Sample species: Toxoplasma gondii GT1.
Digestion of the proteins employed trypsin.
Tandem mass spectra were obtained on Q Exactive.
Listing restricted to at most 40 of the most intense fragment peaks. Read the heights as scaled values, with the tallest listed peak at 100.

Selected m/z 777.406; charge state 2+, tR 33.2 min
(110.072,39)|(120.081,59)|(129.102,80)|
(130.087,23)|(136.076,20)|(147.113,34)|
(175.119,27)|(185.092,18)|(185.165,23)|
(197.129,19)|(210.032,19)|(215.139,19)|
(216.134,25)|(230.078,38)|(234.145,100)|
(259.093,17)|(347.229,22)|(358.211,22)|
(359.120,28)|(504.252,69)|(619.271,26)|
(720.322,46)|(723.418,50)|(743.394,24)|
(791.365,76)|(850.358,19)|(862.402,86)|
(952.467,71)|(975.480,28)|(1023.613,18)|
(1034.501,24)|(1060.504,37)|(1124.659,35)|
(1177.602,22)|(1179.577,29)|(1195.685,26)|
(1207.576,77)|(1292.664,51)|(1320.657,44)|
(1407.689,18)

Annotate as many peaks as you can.
mz,ion
147.11,y1 +K
234.15,y2 +S
347.23,y3 +I
1195.69,y10
230.08,b2 +DN
359.12,b3 +E
1060.50,b9
1207.58,b10 +F
1320.66,b11 +I
1407.69,b12 +S
129.10,y1-H2O
130.09,y1-NH3
216.13,y2-H2O
1179.58,a10
1292.66,a11
358.21,internal PIF
120.08,immonium F
136.08,immonium Y

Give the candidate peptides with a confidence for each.
#1 DNEATYRPIFISK, probability 99%

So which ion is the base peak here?
The ion at m/z 234.145 is y2, corresponding to the last 2 residues (SK), charge 1+.

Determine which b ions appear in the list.
b2, b3, b9, b10, b11 and b12.